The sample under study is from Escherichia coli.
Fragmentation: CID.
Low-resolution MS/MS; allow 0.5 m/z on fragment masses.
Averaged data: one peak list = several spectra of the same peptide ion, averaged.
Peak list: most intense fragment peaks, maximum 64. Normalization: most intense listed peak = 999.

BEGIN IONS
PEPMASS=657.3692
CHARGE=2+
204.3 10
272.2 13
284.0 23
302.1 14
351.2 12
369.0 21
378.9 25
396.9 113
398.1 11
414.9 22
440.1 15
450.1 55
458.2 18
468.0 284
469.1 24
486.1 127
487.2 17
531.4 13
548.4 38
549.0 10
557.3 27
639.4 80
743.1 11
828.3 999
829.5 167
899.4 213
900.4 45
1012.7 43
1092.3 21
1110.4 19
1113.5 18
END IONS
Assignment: EATLAPSLDLVGK
Certainty: 99%
Modifications: none
Elemental formula: C58H100N14O20
Monoisotopic mass: 1312.7238 Da
Matched intensity: 81%
Bond coverage: 4 of 12
Protein match: Alkyl hydroperoxide reductase C (ahpC, P0AE08)
Location: 174-186
Order not fixed by the main ion series: E1-A2, P6-K13
Explained peaks: 284.0 is b3-H2O, 396.9 is b4-H2O, 450.1 is y9(2+), 468.0 is b5-H2O, 469.1 is b5-H2O iso1, 486.1 is b5, 487.2 is b5 iso1, 548.4 is y11-H2O(2+), 557.3 is y11(2+), 828.3 is y8, 899.4 is y9, 900.4 is y9 iso1, 1012.7 is y10, 1092.3 is b11-H2O